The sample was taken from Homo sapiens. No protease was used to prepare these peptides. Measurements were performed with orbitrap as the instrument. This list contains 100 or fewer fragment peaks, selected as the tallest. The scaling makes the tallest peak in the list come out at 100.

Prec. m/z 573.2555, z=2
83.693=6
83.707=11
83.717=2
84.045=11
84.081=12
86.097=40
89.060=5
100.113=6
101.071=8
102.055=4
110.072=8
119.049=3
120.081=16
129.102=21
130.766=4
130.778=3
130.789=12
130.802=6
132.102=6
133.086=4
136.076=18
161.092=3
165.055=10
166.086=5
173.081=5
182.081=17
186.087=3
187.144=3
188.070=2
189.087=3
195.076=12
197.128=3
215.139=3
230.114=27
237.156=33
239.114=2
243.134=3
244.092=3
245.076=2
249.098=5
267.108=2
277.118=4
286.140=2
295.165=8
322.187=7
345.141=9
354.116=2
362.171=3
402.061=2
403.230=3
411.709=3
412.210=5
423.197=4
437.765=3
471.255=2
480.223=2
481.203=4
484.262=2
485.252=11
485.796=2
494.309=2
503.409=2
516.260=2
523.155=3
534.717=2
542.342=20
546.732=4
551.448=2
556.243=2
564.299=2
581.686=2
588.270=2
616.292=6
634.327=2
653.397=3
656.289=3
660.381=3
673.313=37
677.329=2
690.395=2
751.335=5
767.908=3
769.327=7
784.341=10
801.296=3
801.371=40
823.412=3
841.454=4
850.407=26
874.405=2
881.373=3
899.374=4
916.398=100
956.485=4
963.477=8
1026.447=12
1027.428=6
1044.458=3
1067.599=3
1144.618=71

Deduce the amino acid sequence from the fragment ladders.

From precursor m/z 573.2555 and charge 2+, the neutral mass comes to 1144.496 Da.

y series | from C-terminus | start H2O + H+ (19.018):
y1 166.086: +147.068 = F
y2 322.187: +156.101 = R
y3 485.252: +163.065 = Y
y4 616.292: +131.040 = M
y5 673.313: +57.021 = G
y6 801.371: +128.058 = Q
y7 916.398: +115.027 = D
y8 1044.458: +128.060 = Q
End of the y ladder to MH+: 101.05 = T

Reading from the N-terminal end, the b series starts at a proton (1.007):
b2 230.114: +229.107 = possibly Q + T (order not shown)
b3 345.141: +115.027 = D

Sequence matched: TQDQGMYRF (theoretical mass 1144.497 Da).

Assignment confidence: 99%
Explained peaks: imm. Q-NH3 at 84.045; imm. Q at 101.071; imm. F at 120.081; imm. Y at 136.076; y1 at 166.086; b2 at 230.114; y2 at 322.187; b3 at 345.141; y3 at 485.252; y4 at 616.292; y5-NH3 at 656.289; y5 at 673.313; y6-NH3 at 784.341; y6 at 801.371; y7-NH3 at 899.374; y7 at 916.398; y8-H2O at 1026.447; y8-NH3 at 1027.428; y8 at 1044.458